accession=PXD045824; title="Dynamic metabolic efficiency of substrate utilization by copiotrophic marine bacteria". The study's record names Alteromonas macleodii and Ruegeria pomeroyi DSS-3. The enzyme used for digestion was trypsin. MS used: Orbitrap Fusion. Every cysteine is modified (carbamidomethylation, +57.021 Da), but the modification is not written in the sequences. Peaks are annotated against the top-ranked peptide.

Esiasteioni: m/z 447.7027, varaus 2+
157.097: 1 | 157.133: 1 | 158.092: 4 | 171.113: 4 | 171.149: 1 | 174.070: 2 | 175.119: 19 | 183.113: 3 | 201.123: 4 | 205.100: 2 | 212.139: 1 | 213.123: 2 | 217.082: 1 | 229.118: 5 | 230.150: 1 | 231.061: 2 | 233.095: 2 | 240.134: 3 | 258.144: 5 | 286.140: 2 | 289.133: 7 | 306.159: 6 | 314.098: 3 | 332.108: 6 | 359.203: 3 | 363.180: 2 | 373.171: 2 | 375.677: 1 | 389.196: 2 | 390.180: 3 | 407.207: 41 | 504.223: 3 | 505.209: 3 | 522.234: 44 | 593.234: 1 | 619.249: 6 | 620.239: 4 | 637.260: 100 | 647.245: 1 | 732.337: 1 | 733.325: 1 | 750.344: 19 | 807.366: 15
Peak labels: 175.119 -> y(1) +R; 306.159 -> y(2) +M; 407.207 -> y(3) +T; 522.234 -> y(4) +D; 637.260 -> y(5) +D; 750.344 -> y(6) +L; 375.677 -> y(6)(2+); 807.366 -> y(7) +G; 258.144 -> b(3) +SGL; 373.171 -> b(4) +D; 158.092 -> y(1)-NH3; 289.133 -> y(2)-NH3; 389.196 -> y(3)-H2O; 390.180 -> y(3)-NH3; 504.223 -> y(4)-H2O; 505.209 -> y(4)-NH3; 619.249 -> y(5)-H2O; 620.239 -> y(5)-NH3; 732.337 -> y(6)-H2O; 240.134 -> b(3)-H2O; 230.150 -> a(3); 171.113 -> int(GL); 201.123 -> int(LD-CO); 205.100 -> int(TM-CO); 217.082 -> int(DT); 229.118 -> int(LD); 231.061 -> int(DD); 233.095 -> int(TM); 286.140 -> int(GLD); 314.098 -> int(DDT-H2O); 332.108 -> int(DDT)
Call: SGLDDTMR
Assignment confidence: very strong, 99%
Chemical formula: C34H59N11O15S; Intensity explained: 94%; Cleavages seen: 7 of 7; Protein: Glutamate dehydrogenase (SPO1743, Q5LSM4); Residues: 429-436